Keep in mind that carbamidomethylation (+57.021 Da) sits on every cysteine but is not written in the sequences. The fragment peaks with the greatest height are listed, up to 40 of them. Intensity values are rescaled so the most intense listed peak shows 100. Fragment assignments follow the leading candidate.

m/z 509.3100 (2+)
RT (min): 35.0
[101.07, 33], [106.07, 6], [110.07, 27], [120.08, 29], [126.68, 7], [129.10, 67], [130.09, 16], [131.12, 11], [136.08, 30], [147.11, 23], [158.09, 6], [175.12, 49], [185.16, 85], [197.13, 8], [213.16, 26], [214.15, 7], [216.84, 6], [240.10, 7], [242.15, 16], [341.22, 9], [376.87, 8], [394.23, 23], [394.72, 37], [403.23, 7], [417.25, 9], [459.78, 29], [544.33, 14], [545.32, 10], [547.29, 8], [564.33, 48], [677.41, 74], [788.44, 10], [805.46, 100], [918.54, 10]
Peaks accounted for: 175.12 y1; 417.25 y3; 564.33 y4; 677.41 y5; 805.46 y6; 403.23 y6(2+); 918.54 y7; 459.78 y7(2+); 213.16 b2; 341.22 b3; 158.09 y1-17; 547.29 y4-17; 788.44 y6-17; 394.72 y6-17(2+); 185.16 a2; 214.15 int(LQ-28); 242.15 int(LQ); 101.07 Imm-Q; 120.08 Imm-F
Candidates: {"VLQIFNKR": "strong, 90%"}
Formula: C47H80N14O11; Explained intensity: 69%; Bond coverage: 6 of 7; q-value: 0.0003; Protein: MAP kinase-activated protein kinase 2 (MAPKAPK2, P49137); Residues: 78-85; Taxon: Homo sapiens; Precursor neutral mass: 1016.605 Da

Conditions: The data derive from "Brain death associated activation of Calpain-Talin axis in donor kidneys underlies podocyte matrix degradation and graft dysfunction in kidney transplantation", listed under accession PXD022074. Sample: Homo sapiens. Experimental condition: run type: fraction series; material: kidney cortex biopsy, pooled; fraction: gel slice 14. The peptides result from digestion with trypsin. Measurements were performed with Q Exactive HF as the instrument.